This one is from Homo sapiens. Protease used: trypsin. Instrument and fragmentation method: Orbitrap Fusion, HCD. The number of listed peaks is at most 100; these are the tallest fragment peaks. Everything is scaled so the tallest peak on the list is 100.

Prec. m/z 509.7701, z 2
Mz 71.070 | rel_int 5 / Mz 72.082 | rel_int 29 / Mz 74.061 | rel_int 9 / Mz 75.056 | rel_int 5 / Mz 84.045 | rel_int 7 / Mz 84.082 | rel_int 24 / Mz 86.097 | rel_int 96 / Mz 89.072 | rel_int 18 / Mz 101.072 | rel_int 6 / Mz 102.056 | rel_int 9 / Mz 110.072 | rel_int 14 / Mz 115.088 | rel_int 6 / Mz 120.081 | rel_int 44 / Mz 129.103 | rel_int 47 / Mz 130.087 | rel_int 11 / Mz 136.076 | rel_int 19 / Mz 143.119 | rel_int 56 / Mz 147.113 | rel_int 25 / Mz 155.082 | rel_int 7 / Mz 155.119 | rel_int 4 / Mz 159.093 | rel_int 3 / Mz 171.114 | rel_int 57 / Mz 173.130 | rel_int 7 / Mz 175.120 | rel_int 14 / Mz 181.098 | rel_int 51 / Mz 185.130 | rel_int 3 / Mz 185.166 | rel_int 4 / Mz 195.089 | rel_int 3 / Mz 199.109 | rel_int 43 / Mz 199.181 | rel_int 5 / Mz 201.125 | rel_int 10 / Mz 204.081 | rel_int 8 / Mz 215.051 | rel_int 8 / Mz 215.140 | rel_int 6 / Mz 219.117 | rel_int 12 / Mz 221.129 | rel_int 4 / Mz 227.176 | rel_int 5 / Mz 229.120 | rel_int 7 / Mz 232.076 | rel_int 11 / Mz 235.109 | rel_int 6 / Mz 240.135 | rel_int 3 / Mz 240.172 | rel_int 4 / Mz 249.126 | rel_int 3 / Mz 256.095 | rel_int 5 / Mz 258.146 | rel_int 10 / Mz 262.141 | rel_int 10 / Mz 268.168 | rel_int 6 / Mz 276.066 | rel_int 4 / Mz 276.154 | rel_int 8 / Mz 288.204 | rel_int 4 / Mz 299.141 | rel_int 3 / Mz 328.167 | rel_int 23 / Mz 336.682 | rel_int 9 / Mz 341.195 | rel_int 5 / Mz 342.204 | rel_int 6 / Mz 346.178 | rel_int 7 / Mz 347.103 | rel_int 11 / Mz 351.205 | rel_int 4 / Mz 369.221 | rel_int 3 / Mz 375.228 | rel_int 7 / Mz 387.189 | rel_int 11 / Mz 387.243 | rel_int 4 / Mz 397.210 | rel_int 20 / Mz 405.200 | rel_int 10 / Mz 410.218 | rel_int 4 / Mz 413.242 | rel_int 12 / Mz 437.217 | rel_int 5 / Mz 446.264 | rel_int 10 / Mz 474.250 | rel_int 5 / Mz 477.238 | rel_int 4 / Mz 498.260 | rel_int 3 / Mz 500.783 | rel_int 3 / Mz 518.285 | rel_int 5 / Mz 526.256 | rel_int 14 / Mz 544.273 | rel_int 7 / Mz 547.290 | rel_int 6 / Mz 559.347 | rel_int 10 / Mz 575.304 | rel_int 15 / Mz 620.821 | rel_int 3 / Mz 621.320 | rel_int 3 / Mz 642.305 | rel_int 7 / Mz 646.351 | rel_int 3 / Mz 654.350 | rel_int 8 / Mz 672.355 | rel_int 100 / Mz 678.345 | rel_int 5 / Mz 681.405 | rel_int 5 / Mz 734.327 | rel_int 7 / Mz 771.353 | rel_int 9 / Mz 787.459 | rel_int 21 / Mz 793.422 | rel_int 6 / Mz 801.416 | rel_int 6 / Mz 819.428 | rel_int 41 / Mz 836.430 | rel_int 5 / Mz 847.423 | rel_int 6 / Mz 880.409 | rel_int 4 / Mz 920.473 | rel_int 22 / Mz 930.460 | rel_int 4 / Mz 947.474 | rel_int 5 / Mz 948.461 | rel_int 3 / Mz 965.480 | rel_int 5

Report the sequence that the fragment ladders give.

The precursor m/z of 509.7701 at charge 2+ translates to a neutral mass of 1017.526 Da.

We read the y series from the C-terminus, starting from water plus a proton (19.018):
y1 147.113: +128.095 = K
y2 262.141: +115.028 = D
y3 375.228: +113.087 = L/I
y4 446.264: +71.036 = A
y5 559.347: +113.083 = L/I
y7 787.459: +228.112 = possibly D + L/I, or E + V, or M + P (order not shown)
MH+ - last y ion: 231.07 = possibly A + C(+57.02) (order not shown)

b series, N-terminal end first, starting from the mass of a proton (1.007):
b2 232.076: +231.069 = possibly A + C(+57.02) (order not shown)
b3 347.103: +115.027 = D

Across the two ladders, b 347.103 to the complement of y 559.347: 113.09 = L/I

From these steps alone: <231.069>DLLALDK. Read L as L or I.

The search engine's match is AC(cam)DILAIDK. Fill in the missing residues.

AC(cam) accounts for the 231.069 gap (calc. 231.068).
The whole peptide comes to 1017.516 Da, against 1017.526 measured.

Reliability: 99%
Peak assignments: 84.08 (Imm-K-17); 86.10 (Imm-L/I); 129.10 (y1-18); 130.09 (y1-17); 147.11 (y1); 204.08 (a2); 232.08 (b2); 262.14 (y2); 347.10 (b3); 375.23 (y3); 446.26 (y4); 474.25 (y8(2+)); 559.35 (y5); 787.46 (y7); 930.46 (y8-17)
Another precursor seems to contribute: PTFPGIEEK (2+, m/z 509.27): 199.11 (b2); 276.15 (y2); 346.18 (b3); 405.20 (y3); 518.29 (y4); 575.30 (y5); 672.36 (y6); 819.43 (y7); 920.47 (y8)